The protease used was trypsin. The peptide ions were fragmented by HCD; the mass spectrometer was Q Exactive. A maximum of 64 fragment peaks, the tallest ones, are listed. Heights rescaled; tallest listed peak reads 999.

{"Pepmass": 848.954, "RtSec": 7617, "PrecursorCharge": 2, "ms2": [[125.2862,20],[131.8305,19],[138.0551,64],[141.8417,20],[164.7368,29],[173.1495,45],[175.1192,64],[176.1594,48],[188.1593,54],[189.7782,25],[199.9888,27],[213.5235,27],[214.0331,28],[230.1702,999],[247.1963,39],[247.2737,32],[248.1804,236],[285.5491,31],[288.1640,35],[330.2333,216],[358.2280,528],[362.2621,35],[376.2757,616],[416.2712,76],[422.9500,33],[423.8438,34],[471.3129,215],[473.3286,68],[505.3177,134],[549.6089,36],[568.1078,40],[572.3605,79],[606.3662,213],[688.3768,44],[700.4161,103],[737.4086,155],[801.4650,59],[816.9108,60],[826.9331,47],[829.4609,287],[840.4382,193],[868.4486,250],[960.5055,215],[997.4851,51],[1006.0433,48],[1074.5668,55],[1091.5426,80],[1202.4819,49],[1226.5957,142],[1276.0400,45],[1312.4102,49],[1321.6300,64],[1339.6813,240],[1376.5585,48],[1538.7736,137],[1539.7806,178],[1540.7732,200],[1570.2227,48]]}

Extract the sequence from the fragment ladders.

The precursor appears at m/z 848.954 with charge 2+; its neutral mass is 1695.893 Da.

y-ion series, C-terminus onward, starting at 19.018 (water plus a proton):
y1 376.2757: +357.2579 = K(+229.16)
y2 505.3177: +129.0420 = E
y3 606.3662: +101.0485 = T
y4 737.4086: +131.0424 = M
y5 868.4486: +131.0400 = M
y6 997.4851: +129.0365 = E
y8 1226.5957: +229.1106 = possibly Q + T (order not shown)
y9 1339.6813: +113.0856 = L/I
From the final y ion to the whole peptide (MH+): 357.22 = Q with the terminal +229.16

Starting from a proton (1.007), the b series reads from the N-terminus:
b1 358.2280: +357.2207 = Q with the terminal +229.16
b2 471.3129: +113.0849 = L/I
b3 572.3605: +101.0476 = T
b4 700.4161: +128.0556 = Q
b5 829.4609: +129.0448 = E
b6 960.5055: +131.0446 = M
b7 1091.5426: +131.0371 = M
b9 1321.6300: +230.0874 = possibly E + T (order not shown)
The last b ion falls 357.26 short of MH+ minus water, which corresponds to K(+229.16)

So the match is (+229.16)-QLTQEMMTEK(+229.16), and its mass works out to 1695.894 Da. Caveat: nothing in these steps tells L from I.

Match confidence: 99%
Peak labels: tag ion (230.17) | a(1) (330.23) | b(1) (358.23) | y(1) (376.28) | b(2) (471.31) | y(2) (505.32) | b(3) (572.36) | y(3) (606.37) | b(4) (700.42) | y(4) (737.41) | a(5) (801.47) | b(5) (829.46) | p-NH3^2+ (840.44) | y(5) (868.45) | b(6) (960.51) | y(6) (997.49) | b(7) (1091.54) | y(8) (1226.60) | b(9) (1321.63) | y(9) (1339.68)